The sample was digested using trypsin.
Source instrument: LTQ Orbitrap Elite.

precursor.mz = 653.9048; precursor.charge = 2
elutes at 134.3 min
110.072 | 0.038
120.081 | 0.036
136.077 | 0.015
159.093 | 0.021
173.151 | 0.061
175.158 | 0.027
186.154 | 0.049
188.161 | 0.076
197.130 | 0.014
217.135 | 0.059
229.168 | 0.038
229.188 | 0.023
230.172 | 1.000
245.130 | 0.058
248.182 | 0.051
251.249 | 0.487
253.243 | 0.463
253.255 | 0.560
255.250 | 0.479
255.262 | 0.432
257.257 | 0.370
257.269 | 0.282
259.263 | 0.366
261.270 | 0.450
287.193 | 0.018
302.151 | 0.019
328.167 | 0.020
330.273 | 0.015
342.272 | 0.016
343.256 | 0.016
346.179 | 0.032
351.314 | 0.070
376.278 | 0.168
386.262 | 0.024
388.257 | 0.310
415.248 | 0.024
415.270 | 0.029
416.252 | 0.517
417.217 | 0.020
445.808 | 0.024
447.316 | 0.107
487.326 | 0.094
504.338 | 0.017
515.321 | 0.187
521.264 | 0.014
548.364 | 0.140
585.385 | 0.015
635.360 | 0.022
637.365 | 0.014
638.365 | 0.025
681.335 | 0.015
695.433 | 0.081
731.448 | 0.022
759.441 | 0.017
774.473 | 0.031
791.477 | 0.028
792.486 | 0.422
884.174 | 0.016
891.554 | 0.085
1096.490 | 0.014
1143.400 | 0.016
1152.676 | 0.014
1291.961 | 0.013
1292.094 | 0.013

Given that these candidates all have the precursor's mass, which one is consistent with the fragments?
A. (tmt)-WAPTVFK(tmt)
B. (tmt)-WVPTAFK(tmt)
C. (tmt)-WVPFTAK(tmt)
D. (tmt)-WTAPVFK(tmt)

C, namely (tmt)-WVPFTAK(tmt). The b and y ion matches total 3 for A, 6 for B, 9 for C and 3 for D.

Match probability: 99%
Labelled peaks: {"intact tag": 230.172, "b1": 416.252, "y5": 792.486, "a1": 388.257, "b2": 515.321, "y1": 376.278, "y3": 548.364, "y2": 447.316, "a2": 487.326, "y6": 891.554, "y4": 695.433, "F immonium": 120.081, "internal PFT": 346.179, "y5-H2O": 774.473, "a4": 731.448, "W immonium": 159.093, "internal PFT-H2O": 328.167, "internal PFTA": 417.217, "b4": 759.441}